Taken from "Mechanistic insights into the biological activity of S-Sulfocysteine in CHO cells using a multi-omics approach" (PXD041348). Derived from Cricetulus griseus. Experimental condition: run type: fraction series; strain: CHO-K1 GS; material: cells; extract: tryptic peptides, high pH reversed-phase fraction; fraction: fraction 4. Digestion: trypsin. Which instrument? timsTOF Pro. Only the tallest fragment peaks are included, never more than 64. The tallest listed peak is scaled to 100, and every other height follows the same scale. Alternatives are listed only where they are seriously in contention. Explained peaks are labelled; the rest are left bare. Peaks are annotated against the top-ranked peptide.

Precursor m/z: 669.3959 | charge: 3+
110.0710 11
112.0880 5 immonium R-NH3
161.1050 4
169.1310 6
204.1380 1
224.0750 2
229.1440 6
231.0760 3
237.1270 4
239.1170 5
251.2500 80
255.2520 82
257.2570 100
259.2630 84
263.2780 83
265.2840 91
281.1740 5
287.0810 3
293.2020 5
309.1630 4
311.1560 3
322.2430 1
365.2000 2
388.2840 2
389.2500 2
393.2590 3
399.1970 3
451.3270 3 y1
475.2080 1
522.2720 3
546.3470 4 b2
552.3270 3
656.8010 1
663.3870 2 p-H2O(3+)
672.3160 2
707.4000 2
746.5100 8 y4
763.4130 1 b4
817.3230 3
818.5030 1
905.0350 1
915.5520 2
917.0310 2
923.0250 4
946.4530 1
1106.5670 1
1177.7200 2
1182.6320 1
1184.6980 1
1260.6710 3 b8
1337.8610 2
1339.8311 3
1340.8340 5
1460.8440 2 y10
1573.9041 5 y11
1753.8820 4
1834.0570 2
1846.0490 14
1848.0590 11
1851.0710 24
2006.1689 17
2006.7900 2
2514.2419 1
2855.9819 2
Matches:
1. (tmtpro)-QLC(cam)GNNIRPVVK(tmtpro) (confidence 90%)
Chemical formula: C75[13C]14H154N22[15N]4O23S | Backbone bonds with an ion: 5 of 11 | Neutral mass: 2005.166 Da